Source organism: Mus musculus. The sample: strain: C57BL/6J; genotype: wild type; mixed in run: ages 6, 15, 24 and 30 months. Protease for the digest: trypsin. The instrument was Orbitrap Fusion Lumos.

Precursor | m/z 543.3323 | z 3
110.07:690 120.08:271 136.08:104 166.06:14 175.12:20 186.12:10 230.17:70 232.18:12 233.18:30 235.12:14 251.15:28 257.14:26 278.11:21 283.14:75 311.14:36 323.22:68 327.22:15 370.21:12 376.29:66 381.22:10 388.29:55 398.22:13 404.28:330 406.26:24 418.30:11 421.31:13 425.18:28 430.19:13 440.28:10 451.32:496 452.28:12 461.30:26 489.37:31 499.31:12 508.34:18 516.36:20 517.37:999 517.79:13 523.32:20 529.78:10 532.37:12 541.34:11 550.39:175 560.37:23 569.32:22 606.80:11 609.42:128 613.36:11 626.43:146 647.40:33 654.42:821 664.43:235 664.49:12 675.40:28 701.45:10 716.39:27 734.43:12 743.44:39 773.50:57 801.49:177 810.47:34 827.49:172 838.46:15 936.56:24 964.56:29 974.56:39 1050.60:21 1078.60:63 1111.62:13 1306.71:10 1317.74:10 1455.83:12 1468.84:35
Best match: (+304.21)-VLHFYNVK(+304.21) (prob. 99%)
Elemental formula: C66[13C]14H124N14[15N]4O17 | Calculated mass: 1626.9743 Da | Explained intensity: 84% | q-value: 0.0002 | Residues the ladder does not order: none
Fragment annotation: 451.32 (y1); 550.39 (y2); 664.43 (y3); 827.49 (y4); 974.56 (y5); 1111.62 (y6); 404.28 (b1); 517.37 (b2); 654.42 (b3); 801.49 (b4); 964.56 (b5); 1078.60 (b6); 532.37 (y2-H2O); 647.40 (y3-NH3); 810.47 (y4-NH3); 376.29 (a1); 489.37 (a2); 626.43 (a3); 773.50 (a4); 936.56 (a5); 1050.60 (a6); 251.15 (internal-LH); 278.11 (internal-YN); 283.14 (internal-FY-CO); 311.14 (internal-FY); 398.22 (internal-LHF); 425.18 (internal-FYN); 110.07 (imm(H)); 120.08 (imm(F)); 136.08 (imm(Y))